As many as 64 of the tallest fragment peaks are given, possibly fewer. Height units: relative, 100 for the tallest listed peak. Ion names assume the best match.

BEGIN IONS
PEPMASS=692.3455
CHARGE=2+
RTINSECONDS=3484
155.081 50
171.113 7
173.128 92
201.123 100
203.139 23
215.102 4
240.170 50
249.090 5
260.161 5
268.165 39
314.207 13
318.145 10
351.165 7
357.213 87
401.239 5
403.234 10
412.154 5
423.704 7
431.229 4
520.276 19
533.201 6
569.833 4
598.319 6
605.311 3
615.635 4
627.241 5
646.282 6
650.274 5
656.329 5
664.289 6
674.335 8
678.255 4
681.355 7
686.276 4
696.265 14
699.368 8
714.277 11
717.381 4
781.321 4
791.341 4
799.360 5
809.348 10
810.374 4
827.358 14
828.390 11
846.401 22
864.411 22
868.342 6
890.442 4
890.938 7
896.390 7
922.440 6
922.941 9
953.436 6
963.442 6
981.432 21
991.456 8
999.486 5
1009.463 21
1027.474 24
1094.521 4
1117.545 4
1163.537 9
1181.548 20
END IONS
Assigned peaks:
mz,ion
203.14,y2
260.16,y3
357.21,y4
520.28,y5
201.12,b2
314.21,b3
401.24,b4
717.38,b8
864.41,b9
1027.47,b10
1181.55,b12
598.32,b7-H2O
699.37,b8-H2O
846.40,b9-H2O
1009.46,b10-H2O
1117.55,b12-CH4SO
1163.54,b12-H2O
173.13,a2
999.49,a10
155.08,int. PG
171.11,int. GI
249.09,int. TM(+15.99)
268.17,int. PGI
318.15,int. YPG
412.15,int. TM(+15.99)Y
431.23,int. YPGI
Proposed sequence: TVLSGGTTM(+15.99)YPGIA (0.99)
Chemical formula: C60H98N14O21S | Precursor mass error: +0.9 ppm | Bonds covered: 8 of 13 | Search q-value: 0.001

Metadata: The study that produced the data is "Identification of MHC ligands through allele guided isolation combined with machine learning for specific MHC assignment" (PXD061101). The sample under study is from Homo sapiens. Conditions of this sample: strain: LP-1; material: cell line MHC class I immunopeptides; extract: sequential acetonitrile elution (mix). The samples were not digested with a protease. Spectra from Q Exactive, fragmentation method HCD.